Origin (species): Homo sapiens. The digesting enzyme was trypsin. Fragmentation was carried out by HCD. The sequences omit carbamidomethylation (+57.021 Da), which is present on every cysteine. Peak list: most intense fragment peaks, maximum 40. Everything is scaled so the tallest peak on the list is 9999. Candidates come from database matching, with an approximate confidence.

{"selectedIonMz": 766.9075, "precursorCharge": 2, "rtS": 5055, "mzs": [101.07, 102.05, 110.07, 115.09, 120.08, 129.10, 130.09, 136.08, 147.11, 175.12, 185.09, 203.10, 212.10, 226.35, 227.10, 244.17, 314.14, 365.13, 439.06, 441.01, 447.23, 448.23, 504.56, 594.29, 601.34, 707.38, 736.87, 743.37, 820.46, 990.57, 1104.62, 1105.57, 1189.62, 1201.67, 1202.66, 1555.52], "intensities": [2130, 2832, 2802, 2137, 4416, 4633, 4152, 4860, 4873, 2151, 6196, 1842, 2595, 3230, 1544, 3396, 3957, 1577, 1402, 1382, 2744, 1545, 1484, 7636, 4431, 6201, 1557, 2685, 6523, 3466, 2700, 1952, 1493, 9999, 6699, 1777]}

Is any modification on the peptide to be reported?
No, none.

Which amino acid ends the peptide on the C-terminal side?
Arginine, symbol R.

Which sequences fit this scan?
- TTEPNGLLLFSQGR: 0.99

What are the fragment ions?
y11 1201.67, y5 594.29, y7 820.46, y6 707.38, b2-H2O 185.09, y11^2 601.34, imm(F) 120.08, b3-H2O 314.14, y9 990.57, imm(E) 102.05, y4 447.23, y10 1104.62, int. PN 212.10, y1 175.12, imm(Q) 101.07, b2 203.10, int. EP 227.10